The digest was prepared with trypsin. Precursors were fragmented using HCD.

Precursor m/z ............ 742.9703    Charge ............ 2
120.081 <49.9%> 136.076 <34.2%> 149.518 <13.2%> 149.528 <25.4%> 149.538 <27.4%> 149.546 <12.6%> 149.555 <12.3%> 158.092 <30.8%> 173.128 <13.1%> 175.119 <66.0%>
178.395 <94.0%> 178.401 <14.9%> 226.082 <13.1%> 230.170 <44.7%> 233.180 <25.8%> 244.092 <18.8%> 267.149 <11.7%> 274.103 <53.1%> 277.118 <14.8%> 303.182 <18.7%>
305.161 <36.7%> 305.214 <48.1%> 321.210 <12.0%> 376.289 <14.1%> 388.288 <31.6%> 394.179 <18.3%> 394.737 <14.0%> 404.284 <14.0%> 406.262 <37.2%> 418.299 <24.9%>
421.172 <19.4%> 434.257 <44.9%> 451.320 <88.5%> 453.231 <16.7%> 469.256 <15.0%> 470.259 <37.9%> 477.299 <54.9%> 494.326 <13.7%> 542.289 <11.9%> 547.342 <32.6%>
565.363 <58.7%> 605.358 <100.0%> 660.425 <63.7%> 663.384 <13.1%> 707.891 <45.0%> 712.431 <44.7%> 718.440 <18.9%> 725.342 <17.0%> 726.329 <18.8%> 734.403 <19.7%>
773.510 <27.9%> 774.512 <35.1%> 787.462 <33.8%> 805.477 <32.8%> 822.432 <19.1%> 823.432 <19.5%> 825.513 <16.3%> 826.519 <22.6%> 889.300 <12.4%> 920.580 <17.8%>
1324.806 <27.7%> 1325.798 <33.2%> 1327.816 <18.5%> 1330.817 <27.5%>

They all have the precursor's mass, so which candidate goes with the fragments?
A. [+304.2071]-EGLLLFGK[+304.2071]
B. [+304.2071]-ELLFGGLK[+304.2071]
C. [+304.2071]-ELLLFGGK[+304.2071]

C

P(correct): 99%
Labelled peaks: 451.320 [y1+], 565.363 [y3+], 712.431 [y4+], 825.513 [y5+], 434.257 [b1+], 547.342 [b2+], 660.425 [b3+], 773.510 [b4+], 920.580 [b5+], 406.262 [a1+], 120.081 [Imm-F], 305.214 [cleaved tag]